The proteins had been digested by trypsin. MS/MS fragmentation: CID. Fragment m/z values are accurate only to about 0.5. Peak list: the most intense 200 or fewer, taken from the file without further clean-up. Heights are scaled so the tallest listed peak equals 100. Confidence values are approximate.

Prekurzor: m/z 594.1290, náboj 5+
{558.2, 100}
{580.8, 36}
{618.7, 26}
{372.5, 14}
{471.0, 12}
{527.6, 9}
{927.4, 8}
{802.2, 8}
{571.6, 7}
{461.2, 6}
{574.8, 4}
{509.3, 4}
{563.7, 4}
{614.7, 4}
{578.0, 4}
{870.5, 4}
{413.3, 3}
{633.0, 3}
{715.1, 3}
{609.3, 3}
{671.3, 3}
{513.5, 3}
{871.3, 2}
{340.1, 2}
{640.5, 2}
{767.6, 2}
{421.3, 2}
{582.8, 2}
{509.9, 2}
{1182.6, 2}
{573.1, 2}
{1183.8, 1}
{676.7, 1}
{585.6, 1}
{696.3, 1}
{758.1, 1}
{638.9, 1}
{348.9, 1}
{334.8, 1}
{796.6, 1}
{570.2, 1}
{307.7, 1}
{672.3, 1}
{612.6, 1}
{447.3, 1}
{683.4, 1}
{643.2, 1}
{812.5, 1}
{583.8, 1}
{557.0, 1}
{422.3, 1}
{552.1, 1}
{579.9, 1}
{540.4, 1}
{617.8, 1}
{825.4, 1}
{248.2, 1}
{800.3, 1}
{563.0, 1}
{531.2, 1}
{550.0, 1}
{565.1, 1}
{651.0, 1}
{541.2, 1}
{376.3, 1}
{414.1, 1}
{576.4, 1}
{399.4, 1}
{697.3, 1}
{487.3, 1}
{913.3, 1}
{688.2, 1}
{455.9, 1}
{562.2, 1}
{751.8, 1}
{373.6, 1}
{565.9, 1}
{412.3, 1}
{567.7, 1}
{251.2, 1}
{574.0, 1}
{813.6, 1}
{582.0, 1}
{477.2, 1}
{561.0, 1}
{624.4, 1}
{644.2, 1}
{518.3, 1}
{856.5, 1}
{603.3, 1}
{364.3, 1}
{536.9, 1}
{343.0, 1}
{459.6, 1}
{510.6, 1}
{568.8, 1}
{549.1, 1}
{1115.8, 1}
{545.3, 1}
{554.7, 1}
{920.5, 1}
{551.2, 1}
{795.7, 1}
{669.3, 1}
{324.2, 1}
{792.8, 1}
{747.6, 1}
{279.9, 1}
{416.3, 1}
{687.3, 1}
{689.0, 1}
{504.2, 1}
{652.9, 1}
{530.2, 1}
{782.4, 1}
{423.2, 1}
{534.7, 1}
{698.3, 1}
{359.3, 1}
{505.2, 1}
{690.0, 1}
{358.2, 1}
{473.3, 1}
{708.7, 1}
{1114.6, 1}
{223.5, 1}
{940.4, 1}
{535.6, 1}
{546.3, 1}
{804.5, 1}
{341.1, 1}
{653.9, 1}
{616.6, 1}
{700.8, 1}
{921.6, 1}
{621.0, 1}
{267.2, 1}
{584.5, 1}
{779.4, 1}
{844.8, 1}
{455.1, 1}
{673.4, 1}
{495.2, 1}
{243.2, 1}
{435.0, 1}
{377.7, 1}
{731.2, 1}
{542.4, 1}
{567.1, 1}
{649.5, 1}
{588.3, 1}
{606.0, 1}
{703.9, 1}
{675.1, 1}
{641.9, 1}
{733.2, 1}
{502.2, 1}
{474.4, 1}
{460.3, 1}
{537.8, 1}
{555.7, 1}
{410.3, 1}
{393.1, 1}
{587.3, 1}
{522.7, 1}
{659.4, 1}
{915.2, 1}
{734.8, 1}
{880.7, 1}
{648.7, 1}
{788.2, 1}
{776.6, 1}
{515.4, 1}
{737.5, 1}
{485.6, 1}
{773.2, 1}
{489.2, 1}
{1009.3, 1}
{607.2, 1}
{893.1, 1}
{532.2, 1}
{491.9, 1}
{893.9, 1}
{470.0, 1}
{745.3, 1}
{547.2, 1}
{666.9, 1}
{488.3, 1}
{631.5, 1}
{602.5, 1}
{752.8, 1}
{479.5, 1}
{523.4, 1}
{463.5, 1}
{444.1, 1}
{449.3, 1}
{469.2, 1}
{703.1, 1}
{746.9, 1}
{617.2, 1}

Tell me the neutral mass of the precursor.
2965.609 Da, calculated as (m/z − 1.00728) × 5.

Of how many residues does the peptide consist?
It contains 22 residues.

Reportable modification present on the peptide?
The answer is yes: a TMT 6/10/11-plex tag on the N-terminus and a TMT 6/10/11-plex tag on K22.

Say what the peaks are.
558.2 [y(8)^2+] | 580.8 [b(13)^3+] | 618.7 [b(14)^3+] | 471.0 [b(6)^2+] | 527.6 [b(7)^2+] | 927.4 [b(14)^2+] | 802.2 [b(12)^2+] | 509.3 [y(7)^2+] | 614.7 [y(9)^2+] | 413.3 [b(5)^2+] | 715.1 [y(17)^3+] | 640.5 [b(9)^2+]

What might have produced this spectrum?
[TMT6plex]-ELSHEDLEPPPEHIPPPPRPPK[TMT6plex] (0.99)

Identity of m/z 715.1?
m/z 715.1 is due to y(17)^3+, that is, the last 17 residues (DLEPPPEHIPPPPRPPK), charge 3+.

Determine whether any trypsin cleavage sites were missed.
None were missed.